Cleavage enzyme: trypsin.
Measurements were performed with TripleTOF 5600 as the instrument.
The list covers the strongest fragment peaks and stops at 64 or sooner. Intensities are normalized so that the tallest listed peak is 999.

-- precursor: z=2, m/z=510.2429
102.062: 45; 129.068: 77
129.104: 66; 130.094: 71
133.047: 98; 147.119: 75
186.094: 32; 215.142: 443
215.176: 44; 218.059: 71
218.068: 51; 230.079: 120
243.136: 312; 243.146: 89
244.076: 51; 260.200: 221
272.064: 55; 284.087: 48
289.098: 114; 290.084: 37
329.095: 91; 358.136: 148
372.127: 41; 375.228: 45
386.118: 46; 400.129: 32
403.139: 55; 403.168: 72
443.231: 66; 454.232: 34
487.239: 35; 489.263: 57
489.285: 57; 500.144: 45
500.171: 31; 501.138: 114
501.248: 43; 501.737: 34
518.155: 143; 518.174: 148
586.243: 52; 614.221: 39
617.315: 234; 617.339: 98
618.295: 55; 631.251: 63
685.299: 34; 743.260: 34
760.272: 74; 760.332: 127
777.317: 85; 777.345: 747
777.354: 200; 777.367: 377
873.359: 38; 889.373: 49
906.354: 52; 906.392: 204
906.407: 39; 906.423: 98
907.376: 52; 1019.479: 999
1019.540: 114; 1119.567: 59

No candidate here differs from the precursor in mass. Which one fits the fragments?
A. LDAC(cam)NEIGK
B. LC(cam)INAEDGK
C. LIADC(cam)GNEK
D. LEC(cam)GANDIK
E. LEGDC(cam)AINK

The peptide is LEC(cam)GANDIK (D). Matched b and y ions per candidate: 1 for A, 2 for B, 1 for C, 8 for D and 3 for E.

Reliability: 0.99
Assigned peaks: 215.142: a2 | 243.136: b2 | 617.315: y6 | 260.200: y2 | 906.392: y8 | 777.354: y7 | 358.136: int(GAND) | 760.332: y7-NH3 | 289.098: int(C(cam)GA) | 403.168: b3 | 129.104: y1-H2O | 489.263: y4 | 403.139: int(C(cam)GAN) | 889.373: y8-NH3 | 375.228: y3 | 501.248: p-H2O 2+ | 743.260: b7-NH3 | 501.737: p-NH3 2+